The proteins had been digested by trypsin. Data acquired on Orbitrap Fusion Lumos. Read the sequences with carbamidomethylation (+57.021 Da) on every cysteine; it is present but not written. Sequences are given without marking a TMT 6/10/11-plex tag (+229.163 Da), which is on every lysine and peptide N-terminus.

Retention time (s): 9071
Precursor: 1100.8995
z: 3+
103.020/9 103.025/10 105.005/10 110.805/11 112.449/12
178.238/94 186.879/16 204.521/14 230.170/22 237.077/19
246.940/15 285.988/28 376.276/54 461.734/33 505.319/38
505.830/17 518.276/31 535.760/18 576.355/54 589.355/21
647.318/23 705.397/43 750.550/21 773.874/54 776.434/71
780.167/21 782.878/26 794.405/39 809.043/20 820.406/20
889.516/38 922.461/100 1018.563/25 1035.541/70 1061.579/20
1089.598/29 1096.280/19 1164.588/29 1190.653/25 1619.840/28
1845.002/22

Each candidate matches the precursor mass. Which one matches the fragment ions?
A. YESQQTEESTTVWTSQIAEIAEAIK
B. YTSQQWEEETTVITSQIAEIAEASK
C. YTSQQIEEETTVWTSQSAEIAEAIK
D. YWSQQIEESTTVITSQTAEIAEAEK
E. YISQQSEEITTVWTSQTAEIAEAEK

The peptide is YWSQQIEESTTVITSQTAEIAEAEK (D). Per candidate, the matched b and y ions number 1 for A, 1 for B, 1 for C, 13 for D and 9 for E.

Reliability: 99%
Annotated peaks: b5 922.461; y5 776.434; b6 1035.541; y1 376.276; y3 576.355; y4 705.397; b4 794.405; y2 505.319; y6 889.516; b7 1164.588; y8 1089.598; y7 1018.563; y9 1190.653; intact tag 230.170